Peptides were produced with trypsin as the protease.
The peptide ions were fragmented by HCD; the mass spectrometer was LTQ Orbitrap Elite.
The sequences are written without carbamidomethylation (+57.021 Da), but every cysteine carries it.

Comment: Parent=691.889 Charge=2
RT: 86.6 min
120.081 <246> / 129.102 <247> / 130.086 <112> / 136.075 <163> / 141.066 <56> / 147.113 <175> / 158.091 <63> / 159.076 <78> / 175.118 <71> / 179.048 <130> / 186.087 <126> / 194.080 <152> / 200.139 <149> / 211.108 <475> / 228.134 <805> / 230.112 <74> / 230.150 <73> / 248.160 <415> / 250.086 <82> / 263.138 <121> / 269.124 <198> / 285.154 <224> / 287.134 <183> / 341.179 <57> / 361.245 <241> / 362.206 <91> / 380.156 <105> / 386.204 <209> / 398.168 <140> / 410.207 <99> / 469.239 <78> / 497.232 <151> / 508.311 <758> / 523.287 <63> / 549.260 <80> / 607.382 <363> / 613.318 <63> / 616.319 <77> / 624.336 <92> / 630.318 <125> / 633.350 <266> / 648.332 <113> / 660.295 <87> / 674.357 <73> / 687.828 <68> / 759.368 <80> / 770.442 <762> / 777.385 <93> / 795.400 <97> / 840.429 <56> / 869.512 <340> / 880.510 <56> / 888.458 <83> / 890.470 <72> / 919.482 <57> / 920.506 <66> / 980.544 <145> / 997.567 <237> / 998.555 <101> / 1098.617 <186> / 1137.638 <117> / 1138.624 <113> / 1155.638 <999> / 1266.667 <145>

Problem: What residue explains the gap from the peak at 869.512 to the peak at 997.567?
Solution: The spacing comes out at 128.055. That corresponds to glutamine (Q), residue mass 128.059.

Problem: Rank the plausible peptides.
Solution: VQGTQVYVFLTK, near certain

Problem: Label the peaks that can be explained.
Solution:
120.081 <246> imm. F / 129.102 <247> y1-H2O / 130.086 <112> y1-NH3 / 136.075 <163> imm. Y / 141.066 <56> int(GT-H2O) / 147.113 <175> y1 / 158.091 <63> int(QG-CO) / 159.076 <78> int(GT) / 175.118 <71> unassigned / 179.048 <130> unassigned / 186.087 <126> int(QG) / 194.080 <152> unassigned / 200.139 <149> a2 / 211.108 <475> b2-NH3 / 228.134 <805> b2 / 230.112 <74> int(TQ) / 230.150 <73> y2-H2O / 248.160 <415> y2 / 250.086 <82> unassigned / 263.138 <121> int(VY) / 269.124 <198> int(QGT-H2O) / 285.154 <224> b3 / 287.134 <183> int(QGT) / 341.179 <57> unassigned / 361.245 <241> y3 / 362.206 <91> int(VYV) / 380.156 <105> unassigned / 386.204 <209> b4 / 398.168 <140> unassigned / 410.207 <99> int(YVF) / 469.239 <78> unassigned / 497.232 <151> b5-NH3 / 508.311 <758> y4 / 523.287 <63> int(YVFL) / 549.260 <80> unassigned / 607.382 <363> y5 / 613.318 <63> unassigned / 616.319 <77> unassigned / 624.336 <92> unassigned / 630.318 <125> unassigned / 633.350 <266> y11-H2O++ / 648.332 <113> unassigned / 660.295 <87> unassigned / 674.357 <73> unassigned / 687.828 <68> unassigned / 759.368 <80> b7-NH3 / 770.442 <762> y6 / 777.385 <93> unassigned / 795.400 <97> unassigned / 840.429 <56> unassigned / 869.512 <340> y7 / 880.510 <56> unassigned / 888.458 <83> unassigned / 890.470 <72> unassigned / 919.482 <57> unassigned / 920.506 <66> unassigned / 980.544 <145> y8-NH3 / 997.567 <237> y8 / 998.555 <101> unassigned / 1098.617 <186> y9 / 1137.638 <117> y10-H2O / 1138.624 <113> unassigned / 1155.638 <999> y10 / 1266.667 <145> y11-NH3

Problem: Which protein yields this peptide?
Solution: Hemopexin (HPX, P02790), residues 321 to 332.

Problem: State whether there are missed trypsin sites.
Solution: Missed cleavages: none.

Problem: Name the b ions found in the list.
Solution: b2, b3 and b4.

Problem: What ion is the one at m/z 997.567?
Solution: That peak, m/z 997.567, is y8: the last 8 residues (QVYVFLTK), charge 1+.